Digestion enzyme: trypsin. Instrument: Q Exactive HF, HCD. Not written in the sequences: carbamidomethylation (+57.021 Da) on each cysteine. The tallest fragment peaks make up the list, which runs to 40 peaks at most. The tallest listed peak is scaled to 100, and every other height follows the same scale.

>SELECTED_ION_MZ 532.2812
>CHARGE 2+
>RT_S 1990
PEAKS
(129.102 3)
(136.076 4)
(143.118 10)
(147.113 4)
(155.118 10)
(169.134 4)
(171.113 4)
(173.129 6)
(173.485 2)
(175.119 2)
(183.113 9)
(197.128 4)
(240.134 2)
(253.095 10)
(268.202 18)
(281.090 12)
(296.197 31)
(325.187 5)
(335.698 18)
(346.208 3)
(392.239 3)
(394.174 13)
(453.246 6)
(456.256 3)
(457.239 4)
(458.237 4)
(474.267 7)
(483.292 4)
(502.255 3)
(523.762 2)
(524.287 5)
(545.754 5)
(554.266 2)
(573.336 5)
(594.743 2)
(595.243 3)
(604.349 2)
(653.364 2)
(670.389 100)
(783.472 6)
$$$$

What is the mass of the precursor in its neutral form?
1062.548 Da = 2 × (m/z − 1.00728).

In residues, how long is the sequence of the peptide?
Residue count: 9.

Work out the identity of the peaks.
129.10	y1-H2O
147.11	y1
169.13	int(PV-CO)
183.11	b2-H3PO4
197.13	int(PV)
253.10	a2
281.09	b2
296.20	b3-H3PO4
325.19	int(PVQ)
335.70	y6++
346.21	y3
392.24	y7++
394.17	b3
453.25	int(PVQQ)
456.26	y4-H2O
457.24	y4-NH3
474.27	y4
483.29	precursor-H3PO4++
573.34	y5
653.36	y6-NH3
670.39	y6
783.47	y7

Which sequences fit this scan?
S(ph)LLPVQQAK (confidence 0.99)